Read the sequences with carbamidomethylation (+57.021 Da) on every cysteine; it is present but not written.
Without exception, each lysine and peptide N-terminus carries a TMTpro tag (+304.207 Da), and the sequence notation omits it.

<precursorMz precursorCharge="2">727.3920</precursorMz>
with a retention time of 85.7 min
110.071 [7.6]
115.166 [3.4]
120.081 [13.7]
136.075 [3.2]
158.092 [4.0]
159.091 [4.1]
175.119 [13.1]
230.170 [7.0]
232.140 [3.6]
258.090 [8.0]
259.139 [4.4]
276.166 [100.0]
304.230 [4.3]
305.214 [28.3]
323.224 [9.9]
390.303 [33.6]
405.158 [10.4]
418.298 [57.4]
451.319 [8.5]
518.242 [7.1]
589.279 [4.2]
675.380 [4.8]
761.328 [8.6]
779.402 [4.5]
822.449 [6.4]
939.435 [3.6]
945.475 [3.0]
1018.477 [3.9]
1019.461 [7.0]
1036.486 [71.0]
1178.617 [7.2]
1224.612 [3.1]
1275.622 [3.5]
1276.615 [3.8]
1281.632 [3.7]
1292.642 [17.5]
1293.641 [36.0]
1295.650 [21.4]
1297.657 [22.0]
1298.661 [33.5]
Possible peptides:
1. IPCFLAGDTR [99%]
Molecular formula: C58[13C]7H105N15[15N]2O18S | Monoisotopic mass: 1452.7720 Da | Explained intensity: 65% | Residues the ladder does not order: L5-D8
Peak assignments:
120.081: immonium F
158.092: y1-NH3
175.119: y1
258.090: internal-PC
259.139: y2-NH3
276.166: y2
305.214: intact tag
390.303: a1
405.158: internal-PCF
418.298: b1
518.242: internal-PCFL
589.279: internal-PCFLA
675.380: b3
779.402: y7
822.449: b4
939.435: y8
1018.477: y9-H2O
1019.461: y9-NH3
1036.486: y9
1178.617: b8

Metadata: organism=Homo sapiens. The proteins were cleaved with trypsin. Acquisition: HCD on Orbitrap Exploris 480.